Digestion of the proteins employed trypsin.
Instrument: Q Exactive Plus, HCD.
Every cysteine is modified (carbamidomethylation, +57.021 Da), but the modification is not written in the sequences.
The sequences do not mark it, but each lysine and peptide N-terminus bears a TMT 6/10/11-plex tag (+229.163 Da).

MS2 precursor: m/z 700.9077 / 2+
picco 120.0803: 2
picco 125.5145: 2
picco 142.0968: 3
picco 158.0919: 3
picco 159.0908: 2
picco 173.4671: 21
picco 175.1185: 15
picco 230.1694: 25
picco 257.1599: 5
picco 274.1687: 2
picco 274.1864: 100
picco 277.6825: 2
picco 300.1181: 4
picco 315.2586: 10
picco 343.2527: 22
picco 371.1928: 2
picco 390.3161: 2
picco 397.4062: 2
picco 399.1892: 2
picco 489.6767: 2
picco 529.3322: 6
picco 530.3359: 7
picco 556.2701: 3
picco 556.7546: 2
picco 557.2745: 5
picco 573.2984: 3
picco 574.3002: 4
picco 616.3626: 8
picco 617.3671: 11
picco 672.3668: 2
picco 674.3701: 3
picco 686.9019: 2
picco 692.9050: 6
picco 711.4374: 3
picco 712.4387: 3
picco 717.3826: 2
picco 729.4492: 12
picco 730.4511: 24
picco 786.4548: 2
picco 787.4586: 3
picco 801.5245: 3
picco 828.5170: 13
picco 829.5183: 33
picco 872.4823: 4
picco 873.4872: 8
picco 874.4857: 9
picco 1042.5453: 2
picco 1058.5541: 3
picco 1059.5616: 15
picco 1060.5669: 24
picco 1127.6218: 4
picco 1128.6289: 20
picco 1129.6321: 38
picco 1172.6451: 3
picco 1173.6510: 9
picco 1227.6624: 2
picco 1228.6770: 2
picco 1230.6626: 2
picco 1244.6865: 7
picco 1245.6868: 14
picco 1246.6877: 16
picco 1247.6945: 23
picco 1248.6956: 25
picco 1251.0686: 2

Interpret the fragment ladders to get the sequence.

Neutral precursor mass: 1399.801 Da, from m/z 700.9077 at charge 2+.

y-ion ladder, read starting at the C-terminus, from H2O plus a proton (19.018):
y1 175.1185: +156.1007 = R
y2 274.1864: +99.0679 = V
y(n) 573.2984: +299.1120 = unidentified residues
y(n) 672.3668: +99.0684 = V
y(n) 872.4823: +200.1155 = a gap consistent with L/I + S, or T + V
y(n) 1058.5541: +186.0718 = W
Whole peptide (MH+) minus the last y ion: 342.25 = L/I with the terminal +229.16

b series, read from the N-terminus, beginning at a proton (1.007):
b1 343.2527: +342.2454 = L/I with the terminal +229.16
b2 529.3322: +186.0795 = W
b3 616.3626: +87.0304 = S
b4 729.4492: +113.0866 = L/I
b5 828.5170: +99.0678 = V
b(n) 1127.6218: +299.1048 = unidentified residues
The last b ion falls 255.18 short of MH+ minus water, which corresponds to a gap consistent with R + V

Result: LWSLV<299.1048>VR, incomplete where a mass is shown. L stands for leucine or isoleucine, which have the same mass.

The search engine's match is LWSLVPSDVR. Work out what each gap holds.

The gap of 299.1048 is PSD, calculated 299.112.
The whole peptide comes to 1399.803 Da, against 1399.801 measured.

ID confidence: 0.99
Peak assignments: {"y1-NH3": 158.0919, "Imm-W": 159.0908, "y1": 175.1185, "intact tag": 230.1694, "y2-NH3": 257.1599, "y2": 274.1864, "internal PSD": 300.1181, "a1": 315.2586, "b1": 343.2527, "internal VPSD": 399.1892, "b2": 529.3322, "y5-NH3": 556.2701, "y5": 573.2984, "b3": 616.3626, "y6": 672.3668, "b4-H2O": 711.4374, "b4": 729.4492, "b5": 828.5170, "y8": 872.4823, "y9": 1058.5541, "b8": 1127.6218}